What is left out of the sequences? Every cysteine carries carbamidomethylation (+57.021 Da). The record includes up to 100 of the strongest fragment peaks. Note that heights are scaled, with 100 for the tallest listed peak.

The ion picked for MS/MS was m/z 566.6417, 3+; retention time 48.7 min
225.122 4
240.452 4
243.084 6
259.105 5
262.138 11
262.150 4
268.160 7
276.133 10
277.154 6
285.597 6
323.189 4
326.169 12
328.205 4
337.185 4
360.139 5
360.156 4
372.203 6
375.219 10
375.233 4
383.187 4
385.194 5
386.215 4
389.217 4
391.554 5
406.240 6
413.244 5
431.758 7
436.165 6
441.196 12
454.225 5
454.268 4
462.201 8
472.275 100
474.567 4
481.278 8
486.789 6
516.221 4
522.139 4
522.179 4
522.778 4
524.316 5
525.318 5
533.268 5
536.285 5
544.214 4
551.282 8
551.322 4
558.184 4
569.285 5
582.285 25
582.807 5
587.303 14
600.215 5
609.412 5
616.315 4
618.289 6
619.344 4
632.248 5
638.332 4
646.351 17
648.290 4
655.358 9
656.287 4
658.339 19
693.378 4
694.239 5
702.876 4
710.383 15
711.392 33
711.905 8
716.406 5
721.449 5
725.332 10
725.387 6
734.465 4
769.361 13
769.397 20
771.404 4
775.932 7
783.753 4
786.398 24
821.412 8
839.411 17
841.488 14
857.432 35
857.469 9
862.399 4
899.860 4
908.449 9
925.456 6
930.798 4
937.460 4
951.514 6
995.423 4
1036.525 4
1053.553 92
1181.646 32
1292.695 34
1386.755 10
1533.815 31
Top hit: FQLQKPVAQADPLDK
How sure: secure, 99%
Modified residues: none | Chemical formula: C77H124N20O23 | Calculated monoisotopic mass: 1696.9148 Da | Explained intensity: 58% | Bond coverage: 12 of 14 | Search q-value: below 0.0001 | From protein: Zona pellucida sperm-binding protein 4 (LOC109094050, A0A9Q9W7B3) | Location: 54-68 | Neutral mass: 1696.903 Da
Labelled peaks: {"262.138": "y2", "375.219": "y3", "472.275": "y4", "587.303": "y5", "658.339": "y6", "786.398": "y7", "857.432": "y8", "1053.553": "y10", "1181.646": "y11", "655.358": "y12²⁺", "711.905": "y13²⁺", "775.932": "y14²⁺", "276.133": "b2", "389.217": "b3", "323.189": "b5²⁺", "841.488": "b7", "454.268": "y4-H2O", "569.285": "y5-H2O", "769.361": "y7-NH3", "385.194": "y7-NH3²⁺", "1036.525": "y10-NH3", "1292.695": "y12-NH3", "646.351": "y12-H2O²⁺", "259.105": "b2-NH3", "725.387": "b6-NH3", "710.383": "b13-NH3²⁺", "1533.815": "b14-H2O", "326.169": "int DPL", "441.196": "int DPLD", "582.285": "int PVAQAD"}

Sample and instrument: Digest: trypsin. The data come from timsTOF Pro.